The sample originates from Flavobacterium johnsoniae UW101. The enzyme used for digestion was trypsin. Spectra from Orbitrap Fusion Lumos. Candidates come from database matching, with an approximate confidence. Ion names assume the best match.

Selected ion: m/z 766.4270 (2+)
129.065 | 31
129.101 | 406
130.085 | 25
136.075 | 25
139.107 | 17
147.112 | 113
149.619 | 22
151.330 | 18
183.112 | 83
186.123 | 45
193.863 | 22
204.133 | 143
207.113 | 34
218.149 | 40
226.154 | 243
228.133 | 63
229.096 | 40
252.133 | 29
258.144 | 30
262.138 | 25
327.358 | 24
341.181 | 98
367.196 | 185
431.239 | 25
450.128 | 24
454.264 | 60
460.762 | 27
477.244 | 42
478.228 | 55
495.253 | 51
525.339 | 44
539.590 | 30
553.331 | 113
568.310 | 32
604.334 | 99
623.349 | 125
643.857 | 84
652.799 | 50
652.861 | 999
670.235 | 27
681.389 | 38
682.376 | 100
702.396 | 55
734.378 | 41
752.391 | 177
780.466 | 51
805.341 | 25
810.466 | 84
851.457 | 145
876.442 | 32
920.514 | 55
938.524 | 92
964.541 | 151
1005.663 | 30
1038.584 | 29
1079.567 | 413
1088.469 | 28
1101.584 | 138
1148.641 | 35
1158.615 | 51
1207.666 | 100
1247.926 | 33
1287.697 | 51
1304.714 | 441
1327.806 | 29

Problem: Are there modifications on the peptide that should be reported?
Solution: The answer is no.

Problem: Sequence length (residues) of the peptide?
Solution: A total of 14 residues.

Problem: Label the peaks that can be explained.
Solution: b2 129.065 | y1-H2O 129.101 | y1-NH3 130.085 | immonium Y 136.075 | y1 147.112 | y2-H2O 186.123 | y2 204.133 | internal PK 226.154 | b3 228.133 | internal EK 258.144 | internal PKD 341.181 | y3 367.196 | internal PKDL 454.264 | y4-H2O 477.244 | y4-NH3 478.228 | y4 495.253 | internal PKDLV 553.331 | b6 568.310 | y10^2+ 604.334 | y5 623.349 | y11-H2O^2+ 643.857 | y11^2+ 652.861 | b7 681.389 | internal PKDLVE 682.376 | y12^2+ 702.396 | y6-H2O 734.378 | y6 752.391 | y7 851.457 | y8 964.541 | y9 1079.567 | y10 1207.666 | y11-NH3 1287.697 | y11 1304.714

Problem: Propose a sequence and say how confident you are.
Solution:
#1 GAVPKDLVEKQYGK | confident, 99%

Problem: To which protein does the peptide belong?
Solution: Trigger factor, N-terminal domain protein (Fjoh_1701, A5FJ86), residues 47 to 60.

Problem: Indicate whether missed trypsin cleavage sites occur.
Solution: The missed-cleavage count is 2, with no cut after K5 and K10.

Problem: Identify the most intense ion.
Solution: It is y11^2+ at m/z 652.861: the last 11 residues (PKDLVEKQYGK), charge 2+.